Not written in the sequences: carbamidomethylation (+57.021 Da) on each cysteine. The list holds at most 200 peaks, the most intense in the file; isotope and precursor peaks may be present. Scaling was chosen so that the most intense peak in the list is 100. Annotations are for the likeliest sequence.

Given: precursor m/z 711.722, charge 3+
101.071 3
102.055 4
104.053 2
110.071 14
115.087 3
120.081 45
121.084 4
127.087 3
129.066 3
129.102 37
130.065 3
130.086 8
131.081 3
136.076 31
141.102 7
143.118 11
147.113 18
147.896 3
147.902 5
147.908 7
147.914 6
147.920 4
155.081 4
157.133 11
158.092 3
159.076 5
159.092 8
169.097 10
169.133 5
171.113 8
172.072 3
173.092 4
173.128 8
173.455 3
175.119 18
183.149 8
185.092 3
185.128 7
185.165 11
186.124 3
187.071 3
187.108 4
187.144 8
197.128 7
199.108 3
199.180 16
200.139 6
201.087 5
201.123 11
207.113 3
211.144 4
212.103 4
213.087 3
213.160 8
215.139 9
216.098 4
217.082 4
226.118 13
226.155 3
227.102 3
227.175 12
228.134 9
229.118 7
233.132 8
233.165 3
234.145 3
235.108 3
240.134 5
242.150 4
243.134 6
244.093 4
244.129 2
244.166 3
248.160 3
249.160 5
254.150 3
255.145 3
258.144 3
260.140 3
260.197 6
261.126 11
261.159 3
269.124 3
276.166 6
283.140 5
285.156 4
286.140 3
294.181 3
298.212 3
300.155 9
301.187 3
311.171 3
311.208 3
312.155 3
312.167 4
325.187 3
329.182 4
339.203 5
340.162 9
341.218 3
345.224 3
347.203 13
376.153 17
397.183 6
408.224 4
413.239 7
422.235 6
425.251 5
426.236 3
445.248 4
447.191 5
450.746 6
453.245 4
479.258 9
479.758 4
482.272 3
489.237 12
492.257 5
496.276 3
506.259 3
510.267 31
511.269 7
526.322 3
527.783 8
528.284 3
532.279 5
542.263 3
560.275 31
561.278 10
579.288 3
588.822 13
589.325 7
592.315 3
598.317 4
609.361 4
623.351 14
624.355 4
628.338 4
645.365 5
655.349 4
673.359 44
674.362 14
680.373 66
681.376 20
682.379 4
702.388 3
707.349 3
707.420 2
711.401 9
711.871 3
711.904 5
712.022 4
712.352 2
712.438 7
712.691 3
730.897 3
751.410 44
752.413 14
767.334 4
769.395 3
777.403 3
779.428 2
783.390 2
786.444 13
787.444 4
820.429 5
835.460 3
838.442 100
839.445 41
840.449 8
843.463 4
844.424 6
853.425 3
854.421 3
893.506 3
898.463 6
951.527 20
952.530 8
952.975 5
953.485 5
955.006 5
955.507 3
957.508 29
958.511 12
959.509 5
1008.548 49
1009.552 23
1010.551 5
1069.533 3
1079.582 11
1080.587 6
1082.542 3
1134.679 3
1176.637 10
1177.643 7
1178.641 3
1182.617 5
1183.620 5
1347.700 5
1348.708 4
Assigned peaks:
m/z 175.12: y1 +R
m/z 276.17: y2 +T
m/z 347.20: y3 +A
m/z 510.27: y4 +Y
m/z 623.35: y5 +L
m/z 680.37: y6 +G
m/z 751.41: y7 +A
m/z 838.44: y8 +S
m/z 951.53: y9 +L
m/z 1008.55: y10 +G
m/z 1079.58: y11 +A
m/z 1176.64: y12 +P
m/z 588.82: y12 2+
m/z 1347.70: y15 +GGG
m/z 730.90: y16 2+ +I
m/z 261.13: b2 +M(+15.99)L
m/z 376.15: b3 +D
m/z 489.24: b4 +L
m/z 560.28: b5 +A
m/z 673.36: b6 +I
m/z 786.44: b7 +I
m/z 843.46: b8 +G
m/z 957.51: b10 +GG
m/z 1182.62: b13 +PAG
m/z 158.09: y1-NH3
m/z 492.26: y4-H2O
m/z 820.43: y8-H2O
m/z 197.13: b2-CH4SO
m/z 312.16: b3-CH4SO
m/z 496.28: b5-CH4SO
m/z 542.26: b5-H2O
m/z 609.36: b6-CH4SO
m/z 655.35: b6-H2O
m/z 893.51: b10-CH4SO
m/z 233.13: a2
m/z 532.28: a5
m/z 645.37: a6
m/z 101.07: int. AG-CO
m/z 127.09: int. GP-CO
m/z 129.07: int. AG
m/z 131.08: int. SA-CO
m/z 141.10: int. PA-CO
m/z 143.12: int. IG-CO
m/z 155.08: int. GP
m/z 157.13: int. LA-CO
m/z 159.08: int. SA
m/z 169.10: int. PA
m/z 171.11: int. IG
m/z 172.07: int. GGG
m/z 173.09: int. AT
m/z 173.13: int. LS-CO
m/z 185.13: int. LA
m/z 199.18: int. II-CO
m/z 201.12: int. LS
m/z 207.11: int. YA-CO
m/z 212.10: int. GGP
m/z 216.10: int. SAG
m/z 226.12: int. GPA
m/z 227.18: int. II
m/z 228.13: int. IGG
m/z 229.12: int. LD
m/z 235.11: int. YA
m/z 240.13: int. GLS-H2O
m/z 242.15: int. AGL
m/z 258.14: int. GLS
m/z 269.12: int. GGGP
m/z 283.14: int. GGPA
m/z 285.16: int. IGGG
m/z 298.21: int. LAI
m/z 300.16: int. DLA
m/z 329.18: int. AGLS
m/z 339.20: int. PAGL
m/z 341.22: int. IIGG
m/z 413.24: int. LDLA
m/z 426.24: int. PAGLS
m/z 104.05: immonium M
m/z 136.08: immonium Y
m/z 511.27: y4 isotope
m/z 561.28: b5 isotope
m/z 589.33: y12 2+ isotope
m/z 624.36: y5 isotope
m/z 674.36: b6 isotope
m/z 681.38: y6 isotope
m/z 682.38: y6 2nd isotope
m/z 752.41: y7 isotope
m/z 787.44: b7 isotope
m/z 839.45: y8 isotope
m/z 840.45: y8 2nd isotope
m/z 952.53: y9 isotope
m/z 958.51: b10 isotope
m/z 959.51: b10 2nd isotope
m/z 1009.55: y10 isotope
m/z 1010.55: y10 2nd isotope
m/z 1080.59: y11 isotope
m/z 1177.64: y12 isotope
m/z 1178.64: y12 2nd isotope
m/z 1183.62: b13 isotope
m/z 1348.71: y15 isotope
Top candidate: M(+15.99)LDLAIIGGGPAGLSAGLYATR
Confidence: 0.90
Competing matches: none found
PTMs: oxidation on M1
Theoretical neutral mass: 2132.1300 Da
Share of listed intensity explained: 67%
Bond coverage: 19 of 21
Species: Sulfurospirillum multivorans

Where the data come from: Species listed for the study: Sulfurospirillum multivorans and Sulfurospirillum cavolei NBRC 109482. Enzyme used for proteolysis: trypsin. Precursors were fragmented using HCD; instrument: Orbitrap Fusion.